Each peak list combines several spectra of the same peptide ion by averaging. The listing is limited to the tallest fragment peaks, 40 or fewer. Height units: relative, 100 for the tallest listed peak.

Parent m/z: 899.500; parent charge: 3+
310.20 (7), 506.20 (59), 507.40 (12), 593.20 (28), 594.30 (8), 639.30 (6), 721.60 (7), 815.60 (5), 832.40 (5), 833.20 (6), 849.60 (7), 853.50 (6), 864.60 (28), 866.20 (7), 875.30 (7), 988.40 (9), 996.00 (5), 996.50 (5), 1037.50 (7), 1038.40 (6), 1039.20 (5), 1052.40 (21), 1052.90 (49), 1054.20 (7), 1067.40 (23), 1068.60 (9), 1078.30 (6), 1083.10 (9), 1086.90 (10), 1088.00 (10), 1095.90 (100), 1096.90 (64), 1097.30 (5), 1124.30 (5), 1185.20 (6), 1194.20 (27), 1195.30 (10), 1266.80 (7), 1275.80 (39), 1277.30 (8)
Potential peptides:
1) VIEQAIKDGIPLSVIEAAQQSPVYK	high
Mods: none; Theoretical neutral mass: 2695.4796 Da; Backbone bonds with an ion: 9 of 24; Organism: Escherichia coli; Residues the ladder does not order: V1-I10, P11-L12, S13-E16, P22-V23
Labelled peaks: y2 310.20, y4 506.20, y5 593.20, y7 849.60, y15 2+ 815.60, b10 1067.40, b12 2+ 639.30, b16 2+ 853.50, b19 2+ 988.40, b20 2+ 1052.90, b21 2+ 1095.90, b23 2+ 1194.20, b24 2+ 1275.80, y7-NH3 832.40, b21-H2O 2+ 1086.90, b23-H2O 2+ 1185.20, b24-H2O 2+ 1266.80, y4 isotope 507.40, y5 isotope 594.30, b10 isotope 1068.60

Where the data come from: Sample: Escherichia coli. The technique used to fragment the peptides was CID. Fragment masses are of low resolution, good to about 0.5 m/z.